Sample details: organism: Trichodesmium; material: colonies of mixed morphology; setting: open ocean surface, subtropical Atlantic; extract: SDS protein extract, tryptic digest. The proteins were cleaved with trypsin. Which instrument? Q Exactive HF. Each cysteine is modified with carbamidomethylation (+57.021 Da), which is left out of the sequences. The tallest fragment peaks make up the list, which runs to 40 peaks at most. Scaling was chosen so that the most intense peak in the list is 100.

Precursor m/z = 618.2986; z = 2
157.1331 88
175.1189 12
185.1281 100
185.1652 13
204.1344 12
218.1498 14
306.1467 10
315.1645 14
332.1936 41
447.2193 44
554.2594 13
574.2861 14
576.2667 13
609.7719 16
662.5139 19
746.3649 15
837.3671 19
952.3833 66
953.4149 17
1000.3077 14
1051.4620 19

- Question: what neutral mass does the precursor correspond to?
  Using (m/z − 1.00728) × 2, the mass is 1234.583 Da.

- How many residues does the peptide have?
  11 amino acid residues.

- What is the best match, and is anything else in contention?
  1. ALVDNFEDQGK [0.99]

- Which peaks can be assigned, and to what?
  157.1331 is a(2), 185.1281 is b(2), 204.1344 is y(2), 315.1645 is y(3)-NH3, 332.1936 is y(3), 447.2193 is y(4), 576.2667 is y(5), 837.3671 is y(7), 952.3833 is y(8), 1051.4620 is y(9)

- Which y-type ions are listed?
  y2, y3, y4, y5, y7, y8 and y9.

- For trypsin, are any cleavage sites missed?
  None.

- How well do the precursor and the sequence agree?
  Using the theoretical m/z of 618.2988, one obtains an error of -0.3 ppm.

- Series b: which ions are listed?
  b2.